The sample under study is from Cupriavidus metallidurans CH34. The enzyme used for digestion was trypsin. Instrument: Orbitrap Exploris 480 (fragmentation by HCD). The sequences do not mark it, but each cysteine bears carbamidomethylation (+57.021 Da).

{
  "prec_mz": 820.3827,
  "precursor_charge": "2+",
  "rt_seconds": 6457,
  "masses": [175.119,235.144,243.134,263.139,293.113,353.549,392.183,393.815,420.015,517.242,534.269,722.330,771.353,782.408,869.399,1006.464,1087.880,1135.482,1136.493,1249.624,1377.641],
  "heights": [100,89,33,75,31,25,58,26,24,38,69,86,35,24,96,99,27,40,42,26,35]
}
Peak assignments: 175.119 = y1, 534.269 = y4, 722.330 = y6, 869.399 = y7, 1006.464 = y8, 1377.641 = y11, 263.139 = b2, 392.183 = b3, 517.242 = y4-NH3, 235.144 = a2, 243.134 = internal EL, 293.113 = internal YE
Candidates, best first:
1. VYELEHFGMPFDR [99%]
Theoretical neutral mass: 1638.7501 Da
Precursor error: +0.5 ppm
Matched intensity: 75%
Bonds covered: 7 of 12
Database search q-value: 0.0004
Order taken from the database: V1-Y2, L4-E5, G8-M9, P10-D12